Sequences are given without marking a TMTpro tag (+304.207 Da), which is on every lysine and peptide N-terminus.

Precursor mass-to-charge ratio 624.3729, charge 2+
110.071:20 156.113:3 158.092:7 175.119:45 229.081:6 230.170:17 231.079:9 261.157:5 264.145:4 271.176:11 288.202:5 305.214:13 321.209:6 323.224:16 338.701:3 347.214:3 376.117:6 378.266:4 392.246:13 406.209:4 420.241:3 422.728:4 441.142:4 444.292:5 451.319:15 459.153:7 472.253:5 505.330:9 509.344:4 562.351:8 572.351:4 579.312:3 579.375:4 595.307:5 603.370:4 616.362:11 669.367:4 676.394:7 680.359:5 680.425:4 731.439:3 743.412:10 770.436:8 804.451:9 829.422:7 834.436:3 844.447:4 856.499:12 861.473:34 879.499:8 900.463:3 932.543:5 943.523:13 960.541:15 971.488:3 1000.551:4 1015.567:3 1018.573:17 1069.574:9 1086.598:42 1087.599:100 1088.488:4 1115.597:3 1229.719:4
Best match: SLGNQGVIR
ID confidence: high
PTMs: only the fixed ones
Bond coverage: 8 of 8
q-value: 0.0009
Source protein: SH2 domain-containing protein 4A (Sh2d4a, Q9D7V1)
Precursor neutral mass: 1246.731 Da
Assigned peaks:
110.071 20 ?
156.113 3 ?
158.092 7 y1-NH3
175.119 45 y1
229.081 6 ?
230.170 17 ?
231.079 9 ?
261.157 5 ?
264.145 4 ?
271.176 11 y2-NH3
288.202 5 y2
305.214 13 cleaved tag
321.209 6 ?
323.224 16 ?
338.701 3 ?
347.214 3 ?
376.117 6 ?
378.266 4 ?
392.246 13 b1
406.209 4 ?
420.241 3 y8-NH3 2+
422.728 4 ?
441.142 4 ?
444.292 5 y4
451.319 15 ?
459.153 7 ?
472.253 5 ?
505.330 9 b2
509.344 4 ?
562.351 8 b3
572.351 4 y5
579.312 3 ?
579.375 4 ?
595.307 5 ?
603.370 4 ?
616.362 11 ?
669.367 4 y6-NH3
676.394 7 b4
680.359 5 ?
680.425 4 ?
731.439 3 ?
743.412 10 y7
770.436 8 ?
804.451 9 b5
829.422 7 ?
834.436 3 ?
844.447 4 b6-NH3
856.499 12 y8
861.473 34 b6
879.499 8 ?
900.463 3 ?
932.543 5 a7
943.523 13 b7-NH3
960.541 15 b7
971.488 3 ?
1000.551 4 ?
1015.567 3 ?
1018.573 17 ?
1069.574 9 ?
1086.598 42 ?
1087.599 100 ?
1088.488 4 ?
1115.597 3 ?
1229.719 4 ?

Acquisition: The sample is from Mus musculus. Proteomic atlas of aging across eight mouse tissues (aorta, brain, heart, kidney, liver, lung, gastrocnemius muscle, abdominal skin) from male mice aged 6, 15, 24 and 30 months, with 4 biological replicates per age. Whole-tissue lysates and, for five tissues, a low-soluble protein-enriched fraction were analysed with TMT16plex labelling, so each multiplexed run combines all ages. Conditions of this sample: strain: C57BL/6J; genotype: wild type; mixed in run: ages 6, 15, 24 and 30 months. enzyme=trypsin. Spectra were acquired on Orbitrap Fusion Lumos.